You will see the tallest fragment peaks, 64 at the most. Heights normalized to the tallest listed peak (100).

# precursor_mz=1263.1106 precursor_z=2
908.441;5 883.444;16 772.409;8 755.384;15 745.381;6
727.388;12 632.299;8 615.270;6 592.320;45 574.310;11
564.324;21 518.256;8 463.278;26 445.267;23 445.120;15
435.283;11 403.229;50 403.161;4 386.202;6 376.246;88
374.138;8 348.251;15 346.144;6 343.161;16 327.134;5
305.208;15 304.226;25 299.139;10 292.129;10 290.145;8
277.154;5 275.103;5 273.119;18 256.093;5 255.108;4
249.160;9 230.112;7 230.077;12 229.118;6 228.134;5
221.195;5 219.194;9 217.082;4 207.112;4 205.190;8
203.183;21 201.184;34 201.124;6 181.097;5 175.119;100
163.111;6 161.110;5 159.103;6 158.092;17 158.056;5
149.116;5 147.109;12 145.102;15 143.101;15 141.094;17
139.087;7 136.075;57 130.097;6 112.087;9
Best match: [+304.2054]-ASEYQLNDSAAYYLNDLDR
Confidence in the match: 0.99
Modifications: an iTRAQ 8-plex tag on the N-terminus
Precursor error: +1.7 ppm
Intensity explained: 72%
Backbone bonds with an ion: 12 of 18
Stretches of unproven order: L6-Y12
Ions assigned: 112.087 imm. R-NH3, 136.075 imm. Y, 158.092 y1-NH3, 175.119 y1, 201.124 internal DL-CO, 217.082 internal SE, 228.134 internal LN, 229.118 internal DL, 230.077 internal ND, 230.112 internal SAA, 249.160 internal YL-CO, 273.119 y2-NH3, 277.154 internal YL, 290.145 y2, 292.129 internal YQ, 299.139 internal YY-CO, 305.208 whole tag, 327.134 internal YY, 343.161 internal LND, 348.251 a1, 376.246 b1, 386.202 y3-NH3, 403.229 y3, 435.283 a2, 445.267 b2-H2O, 463.278 b2, 518.256 y4, 564.324 a3, 574.310 b3-H2O, 592.320 b3, 615.270 y5-NH3, 632.299 y5, 727.388 a4, 745.381 y6, 755.384 b4, 883.444 b5, 908.441 y7

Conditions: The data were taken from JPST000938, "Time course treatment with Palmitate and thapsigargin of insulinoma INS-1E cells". The sample comes from Rattus rattus. Sample details: material: INS-1E insulinoma cells; strain: INS-1E. The proteins had been digested by trypsin. Run on LTQ Orbitrap Velos, fragmented with HCD.